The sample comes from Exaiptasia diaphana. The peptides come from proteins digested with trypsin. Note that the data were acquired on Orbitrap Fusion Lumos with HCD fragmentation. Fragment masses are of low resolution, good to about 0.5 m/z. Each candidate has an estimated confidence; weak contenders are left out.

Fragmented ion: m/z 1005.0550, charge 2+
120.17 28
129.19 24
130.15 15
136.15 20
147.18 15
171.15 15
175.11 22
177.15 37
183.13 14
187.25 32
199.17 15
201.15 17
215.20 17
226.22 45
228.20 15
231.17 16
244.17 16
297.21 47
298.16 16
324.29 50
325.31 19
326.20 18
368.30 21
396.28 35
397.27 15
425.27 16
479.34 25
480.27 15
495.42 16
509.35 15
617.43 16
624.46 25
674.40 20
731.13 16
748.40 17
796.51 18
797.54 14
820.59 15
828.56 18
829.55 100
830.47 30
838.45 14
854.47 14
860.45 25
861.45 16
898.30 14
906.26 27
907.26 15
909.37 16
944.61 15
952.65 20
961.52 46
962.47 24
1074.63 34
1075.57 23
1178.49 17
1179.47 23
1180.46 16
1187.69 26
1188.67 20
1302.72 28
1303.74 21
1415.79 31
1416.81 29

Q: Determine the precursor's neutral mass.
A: (m/z − 1.00728) × 2 = 2008.095 Da.

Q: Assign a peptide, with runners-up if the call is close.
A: VVPQAVLDLLTWQELER
Estimated probability: 99%

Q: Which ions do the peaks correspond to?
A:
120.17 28 unknown
129.19 24 unknown
130.15 15 unknown
136.15 20 unknown
147.18 15 unknown
171.15 15 a_2
175.11 22 y_1
177.15 37 unknown
183.13 14 unknown
187.25 32 unknown
199.17 15 b_2
201.15 17 unknown
215.20 17 unknown
226.22 45 unknown
228.20 15 unknown
231.17 16 unknown
244.17 16 unknown
297.21 47 unknown
298.16 16 unknown
324.29 50 unknown
325.31 19 unknown
326.20 18 unknown
368.30 21 unknown
396.28 35 a_4
397.27 15 unknown
425.27 16 unknown
479.34 25 unknown
480.27 15 unknown
495.42 16 b_5
509.35 15 unknown
617.43 16 unknown
624.46 25 unknown
674.40 20 y_5
731.13 16 unknown
748.40 17 unknown
796.51 18 unknown
797.54 14 unknown
820.59 15 unknown
828.56 18 unknown
829.55 100 unknown
830.47 30 unknown
838.45 14 unknown
854.47 14 unknown
860.45 25 y_6
861.45 16 y_6 13C
898.30 14 unknown
906.26 27 y_15^2
907.26 15 unknown
909.37 16 unknown
944.61 15 unknown
952.65 20 unknown
961.52 46 y_7
962.47 24 y_7 13C
1074.63 34 y_8
1075.57 23 y_8 13C
1178.49 17 unknown
1179.47 23 unknown
1180.46 16 unknown
1187.69 26 y_9
1188.67 20 y_9 13C
1302.72 28 y_10
1303.74 21 y_10 13C
1415.79 31 y_11
1416.81 29 y_11 13C

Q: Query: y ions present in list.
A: y1, y5, y6, y7, y8, y9, y10, y11 and y15.